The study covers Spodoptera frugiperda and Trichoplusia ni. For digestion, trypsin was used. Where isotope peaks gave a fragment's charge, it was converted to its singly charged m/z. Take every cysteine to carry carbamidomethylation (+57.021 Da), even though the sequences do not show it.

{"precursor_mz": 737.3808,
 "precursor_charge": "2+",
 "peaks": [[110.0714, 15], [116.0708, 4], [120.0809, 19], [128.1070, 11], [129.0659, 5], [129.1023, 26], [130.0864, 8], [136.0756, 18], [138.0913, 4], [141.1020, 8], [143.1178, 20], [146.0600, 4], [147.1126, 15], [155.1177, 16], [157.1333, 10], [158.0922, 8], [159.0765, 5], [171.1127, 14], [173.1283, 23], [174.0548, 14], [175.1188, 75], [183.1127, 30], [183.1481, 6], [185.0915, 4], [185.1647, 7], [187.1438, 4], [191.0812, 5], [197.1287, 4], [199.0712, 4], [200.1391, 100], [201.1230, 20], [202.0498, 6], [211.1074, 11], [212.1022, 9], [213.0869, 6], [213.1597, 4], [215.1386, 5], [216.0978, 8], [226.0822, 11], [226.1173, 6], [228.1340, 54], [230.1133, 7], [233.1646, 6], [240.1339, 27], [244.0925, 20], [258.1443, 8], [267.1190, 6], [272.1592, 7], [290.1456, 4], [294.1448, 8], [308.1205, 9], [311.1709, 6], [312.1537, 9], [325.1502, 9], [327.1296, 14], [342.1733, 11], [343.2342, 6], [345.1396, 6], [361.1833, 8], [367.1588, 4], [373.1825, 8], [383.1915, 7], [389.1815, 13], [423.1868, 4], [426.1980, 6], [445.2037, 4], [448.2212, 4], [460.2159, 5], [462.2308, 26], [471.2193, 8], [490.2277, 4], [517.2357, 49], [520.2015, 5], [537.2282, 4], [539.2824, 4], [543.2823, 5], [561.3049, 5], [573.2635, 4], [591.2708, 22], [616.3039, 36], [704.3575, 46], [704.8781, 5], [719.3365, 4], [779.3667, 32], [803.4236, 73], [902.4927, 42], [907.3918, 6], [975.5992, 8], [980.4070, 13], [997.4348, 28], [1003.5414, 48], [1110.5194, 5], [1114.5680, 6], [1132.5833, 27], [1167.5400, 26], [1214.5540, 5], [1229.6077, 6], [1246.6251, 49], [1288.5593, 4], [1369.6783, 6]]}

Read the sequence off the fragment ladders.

The 2+ precursor at m/z 737.3808 corresponds to a neutral mass of 1472.747 Da.

Series: y; read from: C-terminus; start: water plus a proton (19.018):
y1 175.1188: +156.1010 = R
y2 290.1456: +115.0268 = D
y3 361.1833: +71.0377 = A
y4 462.2308: +101.0475 = T
y5 591.2708: +129.0400 = E
y6 704.3575: +113.0867 = L/I
y7 803.4236: +99.0661 = V
y8 902.4927: +99.0691 = V
y9 1003.5414: +101.0487 = T
y10 1132.5833: +129.0419 = E
y11 1246.6251: +114.0418 = N
Last y ion to MH+: 227.13 = a gap consistent with A + R, or L/I + N, or Q + V

b ions read from the N-terminal end; the starting point is a proton (1.007):
b2 228.1340: +227.1267 = a gap consistent with A + R, or L/I + N, or Q + V
b3 342.1733: +114.0393 = N
b4 471.2193: +129.0460 = E

What the steps support is [227.1267 Da]NETVVLETADR; they leave the rest open. L is written for L/I.

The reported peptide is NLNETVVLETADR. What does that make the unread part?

- NL: calculated 227.127, observed 227.1267
Total: 1472.747 Da calculated, 1472.747 Da from the precursor.

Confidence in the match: very strong, 99%
Annotation: y_1 175.1188 | y_2 290.1456 | y_3 361.1833 | y_4 462.2308 | y_5 591.2708 | y_6 704.3575 | y_7 803.4236 | y_8 902.4927 | y_9 1003.5414 | y_10 1132.5833 | y_11 1246.6251 | b_2 228.1340 | b_3 342.1733 | b_4 471.2193 | y_1-NH3 158.0922 | y_4-NH3 445.2037 | y_5-H2O 573.2635 | y_10-H2O 1114.5680 | y_11-NH3 1229.6077 | b_2-NH3 211.1074 | b_3-NH3 325.1502 | a_2 200.1391 | int(TV-CO) 173.1283 | int(TV-H2O) 183.1127 | int(VL-CO) 185.1647 | int(TV) 201.1230 | int(VL) 213.1597 | int(NE-CO) 216.0978 | int(NE-H2O) 226.0822 | int(NE) 244.0925 | int(NET-H2O) 327.1296 | int(NET) 345.1396